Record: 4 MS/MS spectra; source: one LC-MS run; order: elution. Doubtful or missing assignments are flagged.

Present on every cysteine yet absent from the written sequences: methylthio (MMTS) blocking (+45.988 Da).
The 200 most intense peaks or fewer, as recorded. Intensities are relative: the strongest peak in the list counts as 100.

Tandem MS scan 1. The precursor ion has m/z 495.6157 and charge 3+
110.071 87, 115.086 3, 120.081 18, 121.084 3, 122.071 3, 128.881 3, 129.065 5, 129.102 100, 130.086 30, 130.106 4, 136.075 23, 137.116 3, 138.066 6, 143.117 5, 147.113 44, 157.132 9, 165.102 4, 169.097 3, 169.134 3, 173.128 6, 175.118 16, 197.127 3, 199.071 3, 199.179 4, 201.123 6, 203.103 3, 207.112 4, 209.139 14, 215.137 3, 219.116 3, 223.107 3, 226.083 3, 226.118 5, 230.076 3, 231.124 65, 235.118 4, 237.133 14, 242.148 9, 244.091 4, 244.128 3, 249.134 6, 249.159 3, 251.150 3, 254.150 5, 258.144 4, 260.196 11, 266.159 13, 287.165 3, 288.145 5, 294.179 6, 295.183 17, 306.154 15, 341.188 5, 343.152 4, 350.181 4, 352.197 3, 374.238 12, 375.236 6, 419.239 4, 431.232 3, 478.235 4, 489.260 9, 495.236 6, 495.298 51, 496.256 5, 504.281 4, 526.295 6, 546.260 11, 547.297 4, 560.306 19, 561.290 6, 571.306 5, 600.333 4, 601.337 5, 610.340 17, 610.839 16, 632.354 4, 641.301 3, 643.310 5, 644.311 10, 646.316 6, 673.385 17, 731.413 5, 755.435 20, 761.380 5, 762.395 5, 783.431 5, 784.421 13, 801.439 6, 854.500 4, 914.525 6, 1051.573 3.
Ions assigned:
ion	m/z
y1	147.113
y2	260.196
y3	374.238
y4	489.260
y5	560.306
y6	673.385
y7	801.439
y8	914.525
y9	1051.573
y9++	526.295
y11++	610.340
b2	266.159
b5	571.306
y1-H2O	129.102
y1-NH3	130.086
y7-NH3	784.421
b2-NH3	249.134
b10-H2O++	547.297
int(HPA)	306.154
int(PAHL)	419.239
immonium H	110.071
y1-H2O 13C	130.106
y11++ 13C	610.839
Top candidate: KHPAHLQLAN[Deamidated]NLK
Certainty: 0.95
Other contenders: nothing close
Backbone bonds with an ion: 10 of 12 | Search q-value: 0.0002 | Order taken from the database: K1-H2, P3-A4

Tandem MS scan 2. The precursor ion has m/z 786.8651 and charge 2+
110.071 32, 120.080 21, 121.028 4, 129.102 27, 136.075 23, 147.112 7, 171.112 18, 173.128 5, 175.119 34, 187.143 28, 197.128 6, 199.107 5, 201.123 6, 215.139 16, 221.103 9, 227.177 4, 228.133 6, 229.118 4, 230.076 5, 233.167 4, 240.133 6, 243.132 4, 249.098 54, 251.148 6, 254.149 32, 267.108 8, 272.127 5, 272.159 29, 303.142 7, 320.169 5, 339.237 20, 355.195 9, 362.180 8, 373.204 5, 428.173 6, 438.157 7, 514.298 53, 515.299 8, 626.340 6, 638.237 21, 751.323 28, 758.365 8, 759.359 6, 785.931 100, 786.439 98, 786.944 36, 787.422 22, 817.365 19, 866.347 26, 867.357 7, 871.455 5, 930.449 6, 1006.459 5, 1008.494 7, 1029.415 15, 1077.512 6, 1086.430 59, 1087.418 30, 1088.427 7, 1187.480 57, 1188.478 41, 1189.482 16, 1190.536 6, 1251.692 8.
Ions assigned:
ion	m/z
y1	175.119
y3	438.157
y5	638.237
y6	751.323
y7	866.347
y8	1029.415
y9	1086.430
y10	1187.480
b2	171.112
b3	272.159
b3-H2O	254.149
int(TI-CO)	187.143
int(TI-H2O)	197.128
int(DL-CO)	201.123
int(TI)	215.139
int(DL)	229.118
immonium Y	136.075
y7 13C	867.357
y10 13C	1188.478
y10 13C2	1189.482
Top candidate: LGTITGYDLAENCR at M+1
Certainty: 0.99
Other contenders: nothing close
Backbone bonds with an ion: 10 of 13 | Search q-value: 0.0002 | Order taken from the database: L1-G2, A10-E11, N12-C13

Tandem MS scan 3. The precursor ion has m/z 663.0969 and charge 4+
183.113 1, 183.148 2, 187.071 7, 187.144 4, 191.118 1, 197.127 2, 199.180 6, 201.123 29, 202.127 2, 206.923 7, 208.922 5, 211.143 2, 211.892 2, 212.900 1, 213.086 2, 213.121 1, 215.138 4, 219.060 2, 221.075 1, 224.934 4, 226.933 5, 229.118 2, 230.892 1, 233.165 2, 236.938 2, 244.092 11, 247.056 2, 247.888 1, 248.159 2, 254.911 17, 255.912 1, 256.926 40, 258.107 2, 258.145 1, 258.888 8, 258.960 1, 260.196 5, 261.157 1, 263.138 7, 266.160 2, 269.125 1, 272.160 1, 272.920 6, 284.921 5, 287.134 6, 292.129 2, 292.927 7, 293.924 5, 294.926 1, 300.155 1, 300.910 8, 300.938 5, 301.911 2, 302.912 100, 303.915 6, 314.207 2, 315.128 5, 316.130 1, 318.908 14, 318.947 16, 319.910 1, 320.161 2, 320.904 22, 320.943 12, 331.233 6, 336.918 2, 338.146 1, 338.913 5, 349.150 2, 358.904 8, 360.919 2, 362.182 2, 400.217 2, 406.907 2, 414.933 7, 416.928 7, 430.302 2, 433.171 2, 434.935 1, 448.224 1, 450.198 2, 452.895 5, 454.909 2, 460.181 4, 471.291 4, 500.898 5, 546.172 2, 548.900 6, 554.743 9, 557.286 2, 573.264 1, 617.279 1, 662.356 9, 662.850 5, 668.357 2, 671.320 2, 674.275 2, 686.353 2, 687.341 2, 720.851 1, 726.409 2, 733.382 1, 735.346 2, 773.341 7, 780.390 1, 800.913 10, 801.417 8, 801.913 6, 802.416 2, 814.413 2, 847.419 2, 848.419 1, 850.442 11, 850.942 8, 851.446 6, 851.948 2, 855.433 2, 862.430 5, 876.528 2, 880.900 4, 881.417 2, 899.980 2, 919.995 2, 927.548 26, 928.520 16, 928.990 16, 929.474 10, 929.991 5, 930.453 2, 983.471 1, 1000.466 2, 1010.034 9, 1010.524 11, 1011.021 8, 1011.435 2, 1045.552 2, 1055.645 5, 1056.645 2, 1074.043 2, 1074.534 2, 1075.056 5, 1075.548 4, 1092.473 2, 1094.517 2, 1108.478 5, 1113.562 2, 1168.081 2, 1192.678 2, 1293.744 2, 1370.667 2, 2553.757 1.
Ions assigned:
ion	m/z
y2	260.196
y3	331.233
y4	430.302
y9	927.548
y10	1055.645
y12	1293.744
y14++	726.409
y15++	800.913
y16++	850.442
y17++	899.980
y19++	1010.034
y20++	1045.552
y21++	1074.043
b2	201.123
b3	314.207
b6	557.286
b2-H2O	183.113
b10-H2O	929.474
b2 13C	202.127
y15++ 13C	801.417
y15++ 13C2	801.913
y15++ 13C3	802.416
y16++ 13C	850.942
y16++ 13C2	851.446
y16++ 13C3	851.948
y10 13C	1056.645
Top candidate: SLLGEGAYGVVCSATHKPTGEIVAIK at M+3
Certainty: 0.99
Other contenders: nothing close
Backbone bonds with an ion: 15 of 25 | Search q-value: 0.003 | Order taken from the database: S1-L2, G4-E5, Y8-G9, S13-A14, T15-H16, P18-I22, I25-K26

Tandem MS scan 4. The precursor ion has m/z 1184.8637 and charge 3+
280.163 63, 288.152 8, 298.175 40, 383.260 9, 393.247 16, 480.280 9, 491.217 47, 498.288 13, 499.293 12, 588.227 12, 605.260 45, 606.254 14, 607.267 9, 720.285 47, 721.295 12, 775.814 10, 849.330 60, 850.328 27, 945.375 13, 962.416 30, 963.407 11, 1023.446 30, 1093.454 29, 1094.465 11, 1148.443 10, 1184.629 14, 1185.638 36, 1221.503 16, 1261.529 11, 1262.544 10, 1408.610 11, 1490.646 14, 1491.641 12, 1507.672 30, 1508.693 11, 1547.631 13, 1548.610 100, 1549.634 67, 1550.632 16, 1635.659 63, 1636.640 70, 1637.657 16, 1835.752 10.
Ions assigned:
ion	m/z
y4	491.217
y5	605.260
y6	720.285
y7	849.330
y8	962.416
y9	1093.454
y10	1221.503
y13	1548.610
y14	1635.659
y16	1835.752
y18++	1023.446
b9	1148.443
b10	1261.529
b11	1408.610
b12	1507.672
y5-NH3	588.227
y8-NH3	945.375
b12-NH3	1490.646
int(PLS-H2O)	280.163
int(SIS)	288.152
int(PLS)	298.175
int(PLSIS)	498.288
y6 13C	721.295
y7 13C	850.328
y9 13C	1094.465
b12-NH3 13C	1491.641
Top candidate: WNLNDENFDLFVPLSISPDDQMIEN[Deamidated]NSNDR
Certainty: 0.70
Other contenders: WNLNDENFDLFVPLSISPDDQMIENN[Deamidated]SNDR (0.20)
These differ only in where the modification sits.

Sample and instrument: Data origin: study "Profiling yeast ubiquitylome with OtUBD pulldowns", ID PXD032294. The biological source of the sample is Saccharomyces cerevisiae. Digest: trypsin. The experiment used Q Exactive as its mass spectrometer.